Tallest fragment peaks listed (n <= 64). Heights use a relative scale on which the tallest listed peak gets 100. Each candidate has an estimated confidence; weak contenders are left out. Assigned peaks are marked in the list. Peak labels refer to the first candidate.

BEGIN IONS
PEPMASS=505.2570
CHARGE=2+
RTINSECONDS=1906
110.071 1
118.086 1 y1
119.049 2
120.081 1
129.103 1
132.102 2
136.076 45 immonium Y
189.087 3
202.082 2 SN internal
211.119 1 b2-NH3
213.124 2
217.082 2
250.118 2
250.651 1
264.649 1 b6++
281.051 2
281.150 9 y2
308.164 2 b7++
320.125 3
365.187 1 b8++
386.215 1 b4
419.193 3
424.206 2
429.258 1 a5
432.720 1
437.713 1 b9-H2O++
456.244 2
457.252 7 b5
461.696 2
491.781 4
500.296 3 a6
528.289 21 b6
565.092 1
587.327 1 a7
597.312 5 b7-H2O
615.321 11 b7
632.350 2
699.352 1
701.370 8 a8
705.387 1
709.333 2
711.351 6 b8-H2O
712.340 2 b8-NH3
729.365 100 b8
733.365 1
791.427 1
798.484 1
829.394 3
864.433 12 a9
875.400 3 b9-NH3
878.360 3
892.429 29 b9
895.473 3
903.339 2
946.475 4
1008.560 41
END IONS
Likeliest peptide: ARSAAASNYV, probability 0.99
Modifications: none
Chemical formula: C42H68N14O15
Monoisotopic mass: 1008.4989 Da
Intensity explained: 73%
Bonds covered: 6 of 9
Organism: Homo sapiens
Observed mass: 1008.499 Da

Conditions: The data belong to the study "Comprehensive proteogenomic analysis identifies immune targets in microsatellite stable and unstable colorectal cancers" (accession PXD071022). Organism(s): Homo sapiens. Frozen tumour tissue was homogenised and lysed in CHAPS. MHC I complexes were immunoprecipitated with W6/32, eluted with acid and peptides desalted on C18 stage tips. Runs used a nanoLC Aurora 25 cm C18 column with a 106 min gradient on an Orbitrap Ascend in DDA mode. Conditions of this sample: material: primary tumor tissue (large intestine); clinical group: colorectal adenocarcinoma; extract: HLA class I peptides (W6/32 immunoprecipitation). Enzyme: none (no digestion step). Instrument used: Orbitrap Ascend.